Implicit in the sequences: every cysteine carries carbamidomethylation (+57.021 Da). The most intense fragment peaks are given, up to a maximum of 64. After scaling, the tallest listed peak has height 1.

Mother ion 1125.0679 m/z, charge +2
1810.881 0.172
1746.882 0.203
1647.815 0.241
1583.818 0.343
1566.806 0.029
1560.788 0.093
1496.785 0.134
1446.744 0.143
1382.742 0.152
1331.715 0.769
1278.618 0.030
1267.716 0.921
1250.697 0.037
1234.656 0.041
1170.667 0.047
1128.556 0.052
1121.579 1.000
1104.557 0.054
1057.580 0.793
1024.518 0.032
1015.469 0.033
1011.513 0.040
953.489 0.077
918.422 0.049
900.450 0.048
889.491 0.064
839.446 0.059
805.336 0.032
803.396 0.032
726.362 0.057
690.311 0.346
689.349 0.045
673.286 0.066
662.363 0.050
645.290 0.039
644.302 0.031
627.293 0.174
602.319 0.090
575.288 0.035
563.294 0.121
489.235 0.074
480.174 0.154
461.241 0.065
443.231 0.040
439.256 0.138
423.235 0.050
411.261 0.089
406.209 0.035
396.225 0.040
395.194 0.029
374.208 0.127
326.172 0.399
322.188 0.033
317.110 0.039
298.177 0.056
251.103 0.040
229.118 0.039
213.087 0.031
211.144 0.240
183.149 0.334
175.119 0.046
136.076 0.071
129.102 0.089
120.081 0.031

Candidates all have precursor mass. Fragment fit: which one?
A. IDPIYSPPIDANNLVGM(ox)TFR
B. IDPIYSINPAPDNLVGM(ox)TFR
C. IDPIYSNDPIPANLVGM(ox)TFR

Choose C, IDPIYSNDPIPANLVGM(ox)TFR. Series b and y, matched ions: 15 for A, 15 for B and 24 for C.

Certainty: 99%
Annotated peaks:
175.119,y1
322.188,y2
423.235,y3
627.293,y5
726.362,y6
839.446,y7
953.489,y8
1024.518,y9
1121.579,y10
1234.656,y11
1331.715,y12
1446.744,y13
1560.788,y14
1647.815,y15
1810.881,y16
229.118,b2
326.172,b3
439.256,b4
602.319,b5
689.349,b6
803.396,b7
918.422,b8
1015.469,b9
1128.556,b10
406.209,y3-NH3
563.294,y5-CH4SO
662.363,y6-CH4SO
889.491,y8-CH4SO
1057.580,y10-CH4SO
1104.557,y10-NH3
1170.667,y11-CH4SO
1267.716,y12-CH4SO
1382.742,y13-CH4SO
1496.785,y14-CH4SO
1583.818,y15-CH4SO
1746.882,y16-CH4SO
298.177,a3
411.261,a4
183.149,int. PI-CO
211.144,int. PI
213.087,int. DP
251.103,int. YS
317.110,int. SND
374.208,int. PIY
396.225,int. IPAN
461.241,int. PIYS
480.174,int. YSND
489.235,int. DPIY
575.288,int. PIYSN
690.311,int. PIYSND
120.081,imm. F
136.076,imm. Y